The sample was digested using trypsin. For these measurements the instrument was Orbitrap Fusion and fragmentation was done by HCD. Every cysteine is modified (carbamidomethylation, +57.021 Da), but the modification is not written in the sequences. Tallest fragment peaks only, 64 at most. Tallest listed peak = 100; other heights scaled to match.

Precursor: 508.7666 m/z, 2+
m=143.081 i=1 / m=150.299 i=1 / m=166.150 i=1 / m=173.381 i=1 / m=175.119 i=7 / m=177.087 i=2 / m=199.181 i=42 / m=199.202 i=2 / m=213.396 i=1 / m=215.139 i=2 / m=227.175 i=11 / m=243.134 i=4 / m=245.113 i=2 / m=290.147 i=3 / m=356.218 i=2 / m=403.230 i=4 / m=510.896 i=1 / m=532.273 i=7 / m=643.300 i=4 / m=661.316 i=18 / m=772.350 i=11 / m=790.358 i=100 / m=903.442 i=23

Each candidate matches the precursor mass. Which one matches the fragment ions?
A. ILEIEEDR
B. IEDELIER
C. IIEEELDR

IIEEELDR, candidate C. b and y ions matched: 7 for A, 3 for B and 9 for C.

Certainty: 99%
Fragment assignments: 175.119 y1, 199.181 a2, 215.139 int(IE-CO), 227.175 b2, 243.134 int(IE), 290.147 y2, 356.218 b3, 403.230 y3, 532.273 y4, 643.300 y5-H2O, 661.316 y5, 772.350 y6-H2O, 790.358 y6, 903.442 y7